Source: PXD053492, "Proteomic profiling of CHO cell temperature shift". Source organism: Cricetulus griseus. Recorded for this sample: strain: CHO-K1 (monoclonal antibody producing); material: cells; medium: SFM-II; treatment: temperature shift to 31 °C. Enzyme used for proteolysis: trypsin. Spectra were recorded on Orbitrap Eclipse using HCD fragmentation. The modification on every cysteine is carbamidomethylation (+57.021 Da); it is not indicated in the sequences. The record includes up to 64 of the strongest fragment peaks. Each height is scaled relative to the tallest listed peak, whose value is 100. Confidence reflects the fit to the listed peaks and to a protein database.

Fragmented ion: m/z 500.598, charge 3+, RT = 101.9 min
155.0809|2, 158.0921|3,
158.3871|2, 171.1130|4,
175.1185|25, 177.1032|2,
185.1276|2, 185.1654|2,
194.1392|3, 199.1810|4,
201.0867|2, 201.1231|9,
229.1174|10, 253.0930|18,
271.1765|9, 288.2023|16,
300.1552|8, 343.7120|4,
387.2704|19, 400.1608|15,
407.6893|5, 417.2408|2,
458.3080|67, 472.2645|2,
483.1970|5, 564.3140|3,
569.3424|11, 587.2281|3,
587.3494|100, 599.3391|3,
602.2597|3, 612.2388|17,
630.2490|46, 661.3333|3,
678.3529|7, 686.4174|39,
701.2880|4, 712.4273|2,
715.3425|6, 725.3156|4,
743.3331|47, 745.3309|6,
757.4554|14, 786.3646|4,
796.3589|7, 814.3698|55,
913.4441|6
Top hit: DHFTELAVEAVLR (99%)
Formula: C67H106N18O21 | Monoisotopic mass: 1498.7780 Da | Backbone bonds with an ion: 10 of 12 | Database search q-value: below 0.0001 | Protein: T-complex protein 1 subunit beta (Cct2, G3HZ42) | Measured neutral mass: 1498.772 Da | Order not shown by the fragments: D1-H2, T4-E5
Marked peaks:
y1 175.1185
y2 288.2023
y3 387.2704
y3²⁺ 194.1392
y4 458.3080
y5 587.3494
y6 686.4174
y6²⁺ 343.7120
y7 757.4554
b2 253.0930
b3 400.1608
b5 630.2490
b6 743.3331
b7 814.3698
b7²⁺ 407.6893
b8 913.4441
y1-NH3 158.0921
y2-NH3 271.1765
y5-H2O 569.3424
b4-H2O 483.1970
b5-H2O 612.2388
b7-H2O 796.3589
a5 602.2597
a6 715.3425
internal AV 171.1130
internal LA 185.1276
internal EA 201.0867
internal VE-CO 201.1231
internal VE 229.1174
internal AVE 300.1552